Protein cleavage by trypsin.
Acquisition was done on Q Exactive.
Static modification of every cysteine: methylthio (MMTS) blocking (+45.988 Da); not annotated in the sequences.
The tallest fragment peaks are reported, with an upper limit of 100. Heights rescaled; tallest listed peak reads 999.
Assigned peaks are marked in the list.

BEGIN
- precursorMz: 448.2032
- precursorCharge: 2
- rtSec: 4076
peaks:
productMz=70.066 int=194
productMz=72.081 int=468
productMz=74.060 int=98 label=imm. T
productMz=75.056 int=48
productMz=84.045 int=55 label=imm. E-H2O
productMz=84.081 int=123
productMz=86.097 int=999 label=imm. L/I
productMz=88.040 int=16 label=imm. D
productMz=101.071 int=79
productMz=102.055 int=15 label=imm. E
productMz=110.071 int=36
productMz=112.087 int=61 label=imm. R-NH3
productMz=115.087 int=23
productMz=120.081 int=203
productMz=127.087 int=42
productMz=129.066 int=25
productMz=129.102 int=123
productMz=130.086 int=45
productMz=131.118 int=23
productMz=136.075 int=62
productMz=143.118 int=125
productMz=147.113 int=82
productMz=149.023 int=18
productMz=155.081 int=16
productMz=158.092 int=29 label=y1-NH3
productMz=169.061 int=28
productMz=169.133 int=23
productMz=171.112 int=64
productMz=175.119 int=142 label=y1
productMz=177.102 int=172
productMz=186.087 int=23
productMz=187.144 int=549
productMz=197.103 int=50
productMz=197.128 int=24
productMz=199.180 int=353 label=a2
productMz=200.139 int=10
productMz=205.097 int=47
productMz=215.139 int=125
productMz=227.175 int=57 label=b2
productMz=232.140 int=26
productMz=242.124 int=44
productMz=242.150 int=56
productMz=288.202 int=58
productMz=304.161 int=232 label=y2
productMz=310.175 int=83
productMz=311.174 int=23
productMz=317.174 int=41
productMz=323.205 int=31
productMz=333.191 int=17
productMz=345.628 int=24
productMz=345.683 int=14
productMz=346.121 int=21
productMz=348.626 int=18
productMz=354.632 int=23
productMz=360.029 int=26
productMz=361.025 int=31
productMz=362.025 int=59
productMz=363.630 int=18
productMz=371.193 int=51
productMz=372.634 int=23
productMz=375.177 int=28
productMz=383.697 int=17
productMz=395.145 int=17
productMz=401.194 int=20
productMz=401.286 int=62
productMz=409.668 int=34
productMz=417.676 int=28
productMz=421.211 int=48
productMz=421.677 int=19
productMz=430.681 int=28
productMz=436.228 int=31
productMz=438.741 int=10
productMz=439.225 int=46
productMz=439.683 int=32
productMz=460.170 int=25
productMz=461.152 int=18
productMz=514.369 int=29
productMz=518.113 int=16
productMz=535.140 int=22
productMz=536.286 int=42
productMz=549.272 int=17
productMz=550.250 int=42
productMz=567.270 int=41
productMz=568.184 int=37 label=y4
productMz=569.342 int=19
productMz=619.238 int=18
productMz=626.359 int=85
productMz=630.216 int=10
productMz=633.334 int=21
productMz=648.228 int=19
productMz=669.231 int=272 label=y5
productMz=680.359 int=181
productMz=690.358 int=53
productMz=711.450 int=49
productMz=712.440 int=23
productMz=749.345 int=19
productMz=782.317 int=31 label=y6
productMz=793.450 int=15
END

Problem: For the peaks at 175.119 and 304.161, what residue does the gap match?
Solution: Between the peaks lies a gap of 129.042, matching glutamate (E), for which the residue mass is 129.043.

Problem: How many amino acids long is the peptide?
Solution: Length: 7 residues.

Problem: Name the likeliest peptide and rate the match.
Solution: LITCDER
Reliability: 98%
Next best: none

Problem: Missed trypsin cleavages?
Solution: No.

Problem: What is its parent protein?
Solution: NET1-associated nuclear protein 1 (NAN1, Q02931), residues 710 to 716.

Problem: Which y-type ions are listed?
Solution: y1, y2, y4, y5 and y6.

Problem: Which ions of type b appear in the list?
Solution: b2.